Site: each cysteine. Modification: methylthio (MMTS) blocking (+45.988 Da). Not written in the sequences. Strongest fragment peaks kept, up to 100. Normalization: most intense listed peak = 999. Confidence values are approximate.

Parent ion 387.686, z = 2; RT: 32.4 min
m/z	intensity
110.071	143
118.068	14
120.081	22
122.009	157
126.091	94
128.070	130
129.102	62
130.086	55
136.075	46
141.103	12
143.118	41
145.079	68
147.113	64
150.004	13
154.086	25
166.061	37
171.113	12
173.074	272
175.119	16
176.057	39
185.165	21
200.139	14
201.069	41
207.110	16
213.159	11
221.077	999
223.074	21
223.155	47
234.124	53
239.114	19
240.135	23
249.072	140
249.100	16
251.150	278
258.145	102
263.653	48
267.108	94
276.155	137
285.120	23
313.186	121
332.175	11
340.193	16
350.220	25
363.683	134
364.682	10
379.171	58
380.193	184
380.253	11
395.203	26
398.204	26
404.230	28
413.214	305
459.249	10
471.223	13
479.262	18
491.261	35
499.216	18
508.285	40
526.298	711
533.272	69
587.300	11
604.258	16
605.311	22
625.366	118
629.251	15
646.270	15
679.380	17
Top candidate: CVPQGPK
Match confidence: 0.70
Measured neutral mass: 773.357 Da
What each peak is: a(2) at 221.077, y(5) at 526.298, internal PQGP at 380.193, a(1) at 122.009, b(2) at 249.072, y(6)++ at 313.186, y(6) at 625.366, y(1) at 147.113, y(1)-H2O at 129.102, parent-NH3++ at 379.171, y(1)-NH3 at 130.086, y(5)++ at 263.653

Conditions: Organism of origin: Rattus norvegicus. Conditions of this sample: strain: BXH6 recombinant inbred; material: liver; genotype: Tuft1 nonsense mutant. The proteins were cleaved with trypsin. Spectra were acquired by HCD fragmentation; the instrument was Orbitrap Exploris 480.